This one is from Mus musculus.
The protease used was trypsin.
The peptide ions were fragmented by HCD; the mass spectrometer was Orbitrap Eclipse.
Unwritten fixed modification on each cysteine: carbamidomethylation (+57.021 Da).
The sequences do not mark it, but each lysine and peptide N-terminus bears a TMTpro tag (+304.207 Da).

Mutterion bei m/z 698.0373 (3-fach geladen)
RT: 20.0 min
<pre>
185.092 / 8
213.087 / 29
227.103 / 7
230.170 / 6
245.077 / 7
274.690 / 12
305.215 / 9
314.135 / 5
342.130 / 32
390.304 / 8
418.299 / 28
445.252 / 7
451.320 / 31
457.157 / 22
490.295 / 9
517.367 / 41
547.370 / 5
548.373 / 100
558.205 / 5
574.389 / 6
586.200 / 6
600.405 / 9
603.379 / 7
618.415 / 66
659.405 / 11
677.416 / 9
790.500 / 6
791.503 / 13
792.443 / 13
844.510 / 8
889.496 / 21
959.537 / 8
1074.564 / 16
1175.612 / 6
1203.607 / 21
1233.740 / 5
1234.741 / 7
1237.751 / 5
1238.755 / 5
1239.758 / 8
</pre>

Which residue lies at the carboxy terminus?
Lysine, written K.

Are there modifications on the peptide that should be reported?
No.

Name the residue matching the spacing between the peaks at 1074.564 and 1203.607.
Difference 129.043, in line with glutamate (E) (residue mass 129.043).

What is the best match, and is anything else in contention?
LVTPEDDEPDEPK
Est. probability: 0.99
Lower-ranked matches: none close

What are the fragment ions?
548.373 [y2] | 618.415 [b3] | 517.367 [b2] | 342.130 [internal PED] | 451.320 [y1] | 213.087 [internal PD] | 418.299 [b1] | 457.157 [internal PEDD] | 1203.607 [b8] | 889.496 [y5] | 1074.564 [b7] | 792.443 [y4] | 274.690 [y2++] | 659.405 [y3-H2O] | 600.405 [b3-H2O] | 305.215 [intact tag] | 677.416 [y3] | 185.092 [internal PD-CO] | 959.537 [b6] | 390.304 [a1] | 844.510 [b5] | 227.103 [internal PE] | 445.252 [y5++] | 245.077 [internal ED] | 1175.612 [a8] | 586.200 [internal PEDDE]

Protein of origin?
Protein VAC14 homolog (Vac14, Q80WQ2), residues 331 to 343.